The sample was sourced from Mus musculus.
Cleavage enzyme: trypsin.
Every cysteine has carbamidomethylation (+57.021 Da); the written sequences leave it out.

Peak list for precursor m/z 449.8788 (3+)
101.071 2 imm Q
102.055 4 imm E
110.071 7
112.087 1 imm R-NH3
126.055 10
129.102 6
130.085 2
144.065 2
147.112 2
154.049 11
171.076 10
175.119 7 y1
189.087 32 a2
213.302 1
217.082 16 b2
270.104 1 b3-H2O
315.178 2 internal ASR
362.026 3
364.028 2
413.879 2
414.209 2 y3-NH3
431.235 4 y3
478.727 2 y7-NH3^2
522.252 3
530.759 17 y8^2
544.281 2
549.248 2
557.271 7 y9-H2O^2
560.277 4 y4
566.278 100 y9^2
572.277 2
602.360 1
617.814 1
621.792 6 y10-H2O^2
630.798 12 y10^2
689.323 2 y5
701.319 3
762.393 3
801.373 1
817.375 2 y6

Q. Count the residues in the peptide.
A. It has 11 residues.

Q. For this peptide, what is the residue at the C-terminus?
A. Residue: arginine (R).

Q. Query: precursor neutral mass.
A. Multiplying (m/z − 1.00728) by 3 gives a neutral mass of 1346.615 Da.

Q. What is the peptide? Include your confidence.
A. SEASRQEEQQR
Match probability: 0.99

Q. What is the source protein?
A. Ribosome-binding protein 1 (Rrbp1, Q99PL5), residues 1045 to 1055 (shared; other genes: 1).

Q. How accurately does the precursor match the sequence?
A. With a calculated m/z of 449.8798, the error comes to -2.1 ppm.